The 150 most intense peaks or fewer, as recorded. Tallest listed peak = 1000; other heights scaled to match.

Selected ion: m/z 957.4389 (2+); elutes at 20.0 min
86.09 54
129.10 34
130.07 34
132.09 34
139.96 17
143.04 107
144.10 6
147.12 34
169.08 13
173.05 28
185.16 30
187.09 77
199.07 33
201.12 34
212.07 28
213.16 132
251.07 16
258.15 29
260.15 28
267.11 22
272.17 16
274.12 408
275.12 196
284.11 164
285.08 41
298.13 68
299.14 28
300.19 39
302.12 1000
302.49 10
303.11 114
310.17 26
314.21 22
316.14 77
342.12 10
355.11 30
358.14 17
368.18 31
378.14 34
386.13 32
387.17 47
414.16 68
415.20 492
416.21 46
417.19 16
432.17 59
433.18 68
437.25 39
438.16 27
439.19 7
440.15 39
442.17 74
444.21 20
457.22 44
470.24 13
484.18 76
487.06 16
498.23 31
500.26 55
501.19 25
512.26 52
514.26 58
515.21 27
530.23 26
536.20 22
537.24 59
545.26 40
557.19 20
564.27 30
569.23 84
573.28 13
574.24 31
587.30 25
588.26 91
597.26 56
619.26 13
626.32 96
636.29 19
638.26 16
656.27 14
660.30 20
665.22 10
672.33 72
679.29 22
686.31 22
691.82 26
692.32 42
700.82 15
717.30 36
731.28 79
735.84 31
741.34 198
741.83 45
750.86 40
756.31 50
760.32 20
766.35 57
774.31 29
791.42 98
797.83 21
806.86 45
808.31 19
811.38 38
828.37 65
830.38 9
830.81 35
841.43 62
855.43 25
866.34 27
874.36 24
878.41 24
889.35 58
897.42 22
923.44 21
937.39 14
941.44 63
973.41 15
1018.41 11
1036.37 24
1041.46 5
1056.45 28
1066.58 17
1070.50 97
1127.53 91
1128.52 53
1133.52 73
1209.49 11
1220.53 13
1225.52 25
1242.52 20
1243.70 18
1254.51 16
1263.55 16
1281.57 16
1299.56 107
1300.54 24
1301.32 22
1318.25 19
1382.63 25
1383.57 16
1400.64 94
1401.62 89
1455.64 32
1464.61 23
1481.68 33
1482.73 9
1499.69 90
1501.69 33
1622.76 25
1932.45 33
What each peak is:
m/z 86.09: imm L/I
m/z 129.10: y1-H2O
m/z 147.12: y1
m/z 173.05: int. GD
m/z 185.16: int. LV-CO
m/z 201.12: int. VT
m/z 213.16: int. LV
m/z 274.12: a2
m/z 284.11: b2-H2O
m/z 302.12: b2
m/z 310.17: y2
m/z 314.21: int. LVT
m/z 415.20: b3
m/z 432.17: int. DNTT
m/z 512.26: y4
m/z 514.26: b4
m/z 564.27: y10^2
m/z 626.32: y5
m/z 672.33: b6
m/z 691.82: y13-H2O^2
m/z 692.32: y13-NH3^2
m/z 700.82: y13^2
m/z 741.34: y6
m/z 806.86: y15^2
m/z 828.37: y7
m/z 923.44: y8-H2O
m/z 941.44: y8
m/z 973.41: b9
m/z 1070.50: y9
m/z 1127.53: y10
m/z 1128.52: y10 13C
m/z 1225.52: y11-NH3
m/z 1242.52: y11
m/z 1281.57: y12-H2O
m/z 1299.56: y12
m/z 1300.54: y12 13C
m/z 1382.63: y13-H2O
m/z 1383.57: y13-NH3
m/z 1400.64: y13
m/z 1481.68: y14-H2O
m/z 1499.69: y14
Leading candidate: DWLVTGDGEISDNTTYK
Confidence: very high
Competing matches: none
Calculated mass: 1912.8691 Da
Precursor error: -3.0 ppm
Cleavages seen: 14 of 16
Taxon: Apis mellifera
Stretches of unproven order: D1-W2

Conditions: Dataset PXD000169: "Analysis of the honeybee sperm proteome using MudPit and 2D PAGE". Sample source (organism): Apis mellifera. Recorded for this sample: material: sperm; time: adult male, 2-3 weeks after emergence; method: MudPIT, strong cation exchange then C18, Agilent QTOF. The protease used was trypsin.